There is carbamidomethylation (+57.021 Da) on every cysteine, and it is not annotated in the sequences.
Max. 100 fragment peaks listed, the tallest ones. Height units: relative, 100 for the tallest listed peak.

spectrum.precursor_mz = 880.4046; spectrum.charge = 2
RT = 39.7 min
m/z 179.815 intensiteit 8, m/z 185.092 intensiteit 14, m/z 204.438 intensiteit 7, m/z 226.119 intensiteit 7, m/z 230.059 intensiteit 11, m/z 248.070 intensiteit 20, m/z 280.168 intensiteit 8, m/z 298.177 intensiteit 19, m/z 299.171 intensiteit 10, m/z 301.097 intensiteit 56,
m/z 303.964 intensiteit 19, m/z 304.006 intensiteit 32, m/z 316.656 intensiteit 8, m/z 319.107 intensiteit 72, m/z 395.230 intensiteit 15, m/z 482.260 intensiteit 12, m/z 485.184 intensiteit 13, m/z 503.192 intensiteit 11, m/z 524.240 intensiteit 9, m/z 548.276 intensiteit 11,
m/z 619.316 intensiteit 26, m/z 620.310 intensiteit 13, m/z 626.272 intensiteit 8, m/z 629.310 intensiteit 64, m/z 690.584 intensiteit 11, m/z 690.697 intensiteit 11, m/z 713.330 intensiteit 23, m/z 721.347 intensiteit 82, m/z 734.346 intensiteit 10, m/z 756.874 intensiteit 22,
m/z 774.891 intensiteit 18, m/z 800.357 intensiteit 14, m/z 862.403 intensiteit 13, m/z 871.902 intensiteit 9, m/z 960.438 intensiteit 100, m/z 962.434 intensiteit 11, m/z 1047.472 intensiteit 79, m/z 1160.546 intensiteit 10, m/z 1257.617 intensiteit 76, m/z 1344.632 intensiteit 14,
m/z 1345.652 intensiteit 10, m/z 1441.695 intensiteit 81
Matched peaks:
| m/z | ion |
|---|---|
| 548.28 | y6 |
| 619.32 | y7 |
| 734.35 | y8 |
| 960.44 | y10 |
| 1047.47 | y11 |
| 524.24 | y11²⁺ |
| 1160.55 | y12 |
| 1257.62 | y13 |
| 629.31 | y13²⁺ |
| 1344.63 | y14 |
| 1441.70 | y15 |
| 721.35 | y15²⁺ |
| 756.87 | y16²⁺ |
| 248.07 | b2 |
| 319.11 | b3 |
| 503.19 | b5 |
| 713.33 | b7 |
| 800.36 | b8 |
| 620.31 | y13-H2O²⁺ |
| 230.06 | b2-H2O |
| 301.10 | b3-H2O |
| 485.18 | b5-H2O |
| 185.09 | internal-PS |
| 280.17 | internal-SPL-H2O |
| 298.18 | internal-SPL |
| 395.23 | internal-PSPL |
| 482.26 | internal-PSPLS |
Sequence: CSAPSPLSPEDAGTGASR
Confidence: 90%
Other candidates: nothing close
Elemental formula: C70H114N22O29S; Bond coverage: 10 of 17; Protein's organism: Bos taurus; Neutral mass: 1758.795 Da; Residues the ladder does not order: C1-S2, P9-E10, G13-R18

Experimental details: Sample origin: Bos taurus. Sample conditions: material: testes parenchyma. Proteins were proteolysed with trypsin. Fragmentation by HCD; spectra measured on Q Exactive.